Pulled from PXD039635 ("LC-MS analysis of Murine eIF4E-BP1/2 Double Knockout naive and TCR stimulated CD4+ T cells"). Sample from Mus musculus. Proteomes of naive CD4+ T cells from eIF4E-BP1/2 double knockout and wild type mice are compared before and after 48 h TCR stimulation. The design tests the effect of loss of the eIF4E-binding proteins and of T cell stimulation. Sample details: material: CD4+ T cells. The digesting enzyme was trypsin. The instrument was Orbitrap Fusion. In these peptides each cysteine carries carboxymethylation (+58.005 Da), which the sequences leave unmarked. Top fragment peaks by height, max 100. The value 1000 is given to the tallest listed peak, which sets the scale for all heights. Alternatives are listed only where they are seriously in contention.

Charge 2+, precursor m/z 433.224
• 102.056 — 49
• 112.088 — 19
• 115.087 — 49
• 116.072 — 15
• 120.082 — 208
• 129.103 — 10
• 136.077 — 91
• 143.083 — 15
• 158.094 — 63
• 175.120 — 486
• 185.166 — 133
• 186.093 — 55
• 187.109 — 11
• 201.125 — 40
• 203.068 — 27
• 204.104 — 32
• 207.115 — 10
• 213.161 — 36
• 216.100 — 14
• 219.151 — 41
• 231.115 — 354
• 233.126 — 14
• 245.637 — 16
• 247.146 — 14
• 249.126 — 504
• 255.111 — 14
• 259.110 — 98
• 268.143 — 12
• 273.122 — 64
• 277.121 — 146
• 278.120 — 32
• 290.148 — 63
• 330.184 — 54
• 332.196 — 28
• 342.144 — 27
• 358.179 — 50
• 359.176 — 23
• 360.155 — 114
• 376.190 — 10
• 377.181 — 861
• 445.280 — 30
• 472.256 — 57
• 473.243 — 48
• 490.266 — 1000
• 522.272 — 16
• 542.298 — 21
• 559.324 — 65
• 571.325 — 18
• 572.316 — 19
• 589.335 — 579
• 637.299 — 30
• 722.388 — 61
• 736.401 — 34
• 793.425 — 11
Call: EFVISDR - 99%
Mods: none; Molecular formula: C38H60N10O13; Monoisotopic mass: 864.4341 Da; Intensity explained: 81%; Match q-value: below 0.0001; Protein match: Coactosin-like protein (Cotl1, Q9CQI6); Location: 111-117; Stretches of unproven order: none
Assigned peaks: {"175.120": "y1", "290.148": "y2", "377.181": "y3", "490.266": "y4", "245.637": "y4++", "589.335": "y5", "736.401": "y6", "277.121": "b2", "376.190": "b3", "158.094": "y1-NH3", "273.122": "y2-NH3", "360.155": "y3-NH3", "472.256": "y4-H2O", "473.243": "y4-NH3", "571.325": "y5-H2O", "259.110": "b2-H2O", "358.179": "b3-H2O", "102.056": "a1", "249.126": "a2", "185.166": "int(VI-CO)", "201.125": "int(IS)", "203.068": "int(SD)", "213.161": "int(VI)", "219.151": "int(FV-CO)", "247.146": "int(FV)", "112.088": "imm R-NH3", "120.082": "imm F"}